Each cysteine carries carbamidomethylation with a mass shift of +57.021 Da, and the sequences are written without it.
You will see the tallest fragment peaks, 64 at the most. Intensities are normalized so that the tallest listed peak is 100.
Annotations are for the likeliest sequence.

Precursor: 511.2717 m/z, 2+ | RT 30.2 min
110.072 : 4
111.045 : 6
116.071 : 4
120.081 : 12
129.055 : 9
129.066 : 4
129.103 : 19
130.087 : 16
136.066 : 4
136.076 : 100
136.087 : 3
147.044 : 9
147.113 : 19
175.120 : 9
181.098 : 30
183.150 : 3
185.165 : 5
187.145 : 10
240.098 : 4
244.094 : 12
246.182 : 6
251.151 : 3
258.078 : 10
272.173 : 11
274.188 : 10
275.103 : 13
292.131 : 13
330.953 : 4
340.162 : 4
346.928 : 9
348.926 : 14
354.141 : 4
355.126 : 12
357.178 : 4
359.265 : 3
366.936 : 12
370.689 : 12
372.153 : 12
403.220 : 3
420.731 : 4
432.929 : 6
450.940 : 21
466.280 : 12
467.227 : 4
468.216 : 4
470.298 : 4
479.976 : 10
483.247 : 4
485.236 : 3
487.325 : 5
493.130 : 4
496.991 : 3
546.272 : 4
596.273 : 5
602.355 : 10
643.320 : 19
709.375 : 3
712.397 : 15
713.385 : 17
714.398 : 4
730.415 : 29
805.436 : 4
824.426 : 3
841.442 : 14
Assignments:
ion	m/z
Imm-Y	136.076
y6	730.415
y1-H2O	129.103
y1	147.113
y6-NH3	713.385
y1-NH3	130.087
y6-H2O	712.397
y7-NH3	841.442
b2	292.131
b2-NH3	275.103
int. QD	244.094
int. QQD	372.153
y5	602.355
y2	246.182
y4	487.325
y4-NH3	470.298
int. DQI	357.178
y7-H2O(2+)	420.731
int. QDQI	485.236
y3	359.265
Call: YQQDQIVK (80%) / YQQDQLVK (20%)
These differ only by I and L, which have the same mass.

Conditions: Sample from Homo sapiens. The peptides result from digestion with trypsin. Fragmented using HCD.